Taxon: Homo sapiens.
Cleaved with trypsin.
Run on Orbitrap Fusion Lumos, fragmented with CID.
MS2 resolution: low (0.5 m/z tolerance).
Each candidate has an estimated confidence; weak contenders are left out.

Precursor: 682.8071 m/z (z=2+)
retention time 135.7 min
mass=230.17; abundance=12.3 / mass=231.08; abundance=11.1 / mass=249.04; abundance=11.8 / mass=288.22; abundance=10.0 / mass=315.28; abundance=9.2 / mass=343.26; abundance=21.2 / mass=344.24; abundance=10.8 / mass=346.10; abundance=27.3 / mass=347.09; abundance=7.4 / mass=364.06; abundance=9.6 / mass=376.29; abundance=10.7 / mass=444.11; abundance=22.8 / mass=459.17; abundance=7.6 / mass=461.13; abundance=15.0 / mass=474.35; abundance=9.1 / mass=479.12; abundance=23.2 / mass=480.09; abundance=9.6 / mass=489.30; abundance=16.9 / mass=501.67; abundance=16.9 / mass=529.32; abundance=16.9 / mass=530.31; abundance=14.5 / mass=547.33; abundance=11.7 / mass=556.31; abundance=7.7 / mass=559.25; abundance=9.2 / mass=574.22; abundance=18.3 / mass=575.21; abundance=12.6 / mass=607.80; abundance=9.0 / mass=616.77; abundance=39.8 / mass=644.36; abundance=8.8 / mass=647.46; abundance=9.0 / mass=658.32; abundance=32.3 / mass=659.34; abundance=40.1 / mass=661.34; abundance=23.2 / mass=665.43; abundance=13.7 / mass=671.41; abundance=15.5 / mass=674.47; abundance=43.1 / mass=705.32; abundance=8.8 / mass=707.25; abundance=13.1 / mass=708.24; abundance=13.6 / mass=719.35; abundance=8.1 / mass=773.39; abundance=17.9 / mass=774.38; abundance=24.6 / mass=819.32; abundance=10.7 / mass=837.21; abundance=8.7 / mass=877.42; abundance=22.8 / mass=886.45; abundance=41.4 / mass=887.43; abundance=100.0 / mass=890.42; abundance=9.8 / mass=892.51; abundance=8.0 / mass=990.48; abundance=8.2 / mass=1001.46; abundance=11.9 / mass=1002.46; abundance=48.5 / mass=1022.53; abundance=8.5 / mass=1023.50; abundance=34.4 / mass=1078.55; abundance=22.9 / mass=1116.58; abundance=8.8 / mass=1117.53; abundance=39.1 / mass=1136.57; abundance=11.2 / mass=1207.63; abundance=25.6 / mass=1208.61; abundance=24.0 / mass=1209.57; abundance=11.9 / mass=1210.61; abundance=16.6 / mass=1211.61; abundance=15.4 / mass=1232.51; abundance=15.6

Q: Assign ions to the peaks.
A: 249.04: y2, 315.28: a1, 343.26: b1, 346.10: y3-H2O, 364.06: y3, 461.13: y4-H2O, 479.12: y4, 480.09: y4 M+1, 529.32: b2, 574.22: y5-H2O, 658.32: b3, 707.25: y6, 773.39: b4, 886.45: b5, 1001.46: b6, 1116.58: b7

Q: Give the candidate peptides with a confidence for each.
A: (tmt)-IWEDLDDDD [near certain]

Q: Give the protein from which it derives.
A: WD repeat and HMG-box DNA-binding protein 1 (WDHD1, O75717), residues 39 to 47.